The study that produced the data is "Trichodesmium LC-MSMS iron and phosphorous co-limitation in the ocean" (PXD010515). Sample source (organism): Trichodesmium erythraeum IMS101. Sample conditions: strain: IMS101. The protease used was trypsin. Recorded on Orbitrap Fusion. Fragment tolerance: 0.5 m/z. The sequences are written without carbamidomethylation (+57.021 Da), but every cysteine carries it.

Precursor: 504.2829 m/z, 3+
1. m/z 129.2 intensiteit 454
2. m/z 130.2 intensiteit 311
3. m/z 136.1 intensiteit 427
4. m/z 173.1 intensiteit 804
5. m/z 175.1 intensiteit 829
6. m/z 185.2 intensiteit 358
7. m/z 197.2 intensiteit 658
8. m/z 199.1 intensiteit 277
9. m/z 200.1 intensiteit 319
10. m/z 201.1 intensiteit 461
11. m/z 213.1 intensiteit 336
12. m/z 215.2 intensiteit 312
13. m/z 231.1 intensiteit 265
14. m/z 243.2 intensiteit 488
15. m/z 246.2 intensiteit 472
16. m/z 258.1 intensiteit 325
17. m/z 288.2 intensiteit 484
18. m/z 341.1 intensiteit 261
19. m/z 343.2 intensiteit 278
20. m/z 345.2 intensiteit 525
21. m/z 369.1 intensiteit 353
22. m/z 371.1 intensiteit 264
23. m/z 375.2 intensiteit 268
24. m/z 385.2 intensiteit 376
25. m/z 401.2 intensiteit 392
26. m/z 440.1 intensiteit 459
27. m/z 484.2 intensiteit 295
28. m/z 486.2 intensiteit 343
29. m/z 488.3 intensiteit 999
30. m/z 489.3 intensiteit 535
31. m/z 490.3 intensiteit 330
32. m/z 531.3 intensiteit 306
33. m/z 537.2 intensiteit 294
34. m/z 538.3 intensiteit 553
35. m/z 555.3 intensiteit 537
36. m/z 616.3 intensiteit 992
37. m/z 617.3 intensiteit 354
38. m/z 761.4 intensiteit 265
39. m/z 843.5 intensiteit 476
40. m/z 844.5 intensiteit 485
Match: QINQAINLIQEAR [almost certain, 99%]
Mods: none; Formula: C64H111N21O21; Calculated mass: 1509.8263 Da; Mass error: +0.4 ppm; Intensity explained: 26%; Cleavages seen: 7 of 12; Protein: Acetolactate synthase (Tery_2843, Q110Q7); Location: 206-218; Organism: Trichodesmium erythraeum; Residues the ladder does not order: Q1-Q4, N7-L8, I9-Q10
Peak annotations:
- 616.3: y5
- 175.1: y1
- 555.3: b5
- 843.5: y7
- 246.2: y2
- 617.3: y5 M+1
- 484.2: b4
- 537.2: b5-H2O
- 375.2: y3